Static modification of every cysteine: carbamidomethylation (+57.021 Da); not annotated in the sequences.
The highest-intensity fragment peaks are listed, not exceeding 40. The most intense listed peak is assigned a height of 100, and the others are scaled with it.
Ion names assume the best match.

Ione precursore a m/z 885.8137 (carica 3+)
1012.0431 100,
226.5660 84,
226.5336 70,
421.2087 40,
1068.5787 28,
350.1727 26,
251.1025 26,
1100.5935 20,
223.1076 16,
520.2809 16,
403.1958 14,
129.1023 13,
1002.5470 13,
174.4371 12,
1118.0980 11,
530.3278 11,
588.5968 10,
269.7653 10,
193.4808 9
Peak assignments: 223.1076 = a2 | 251.1025 = b2 | 350.1727 = b3 | 403.1958 = b4-H2O | 421.2087 = b4 | 520.2809 = b5 | 530.3278 = y4 | 1012.0431 = y17²⁺ | 1068.5787 = y18²⁺ | 1100.5935 = y9 | 1118.0980 = y19²⁺
Rank 1: SYVAVLPPDEKEKVVQDIDEILR
Confidence: fairly high
Other contenders: none in contention
Elemental formula: C119H195N29O39; Monoisotopic mass: 2654.4167 Da; Matched intensity: 58%; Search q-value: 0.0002; Observed mass: 2654.419 Da; Residues the ladder does not order: S1-Y2, P7-V14, V15-D19, E20-R23

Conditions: Biological source: Fomitopsis pinicola. Peptides were generated by digestion with trypsin. Data acquired on Orbitrap Exploris 480.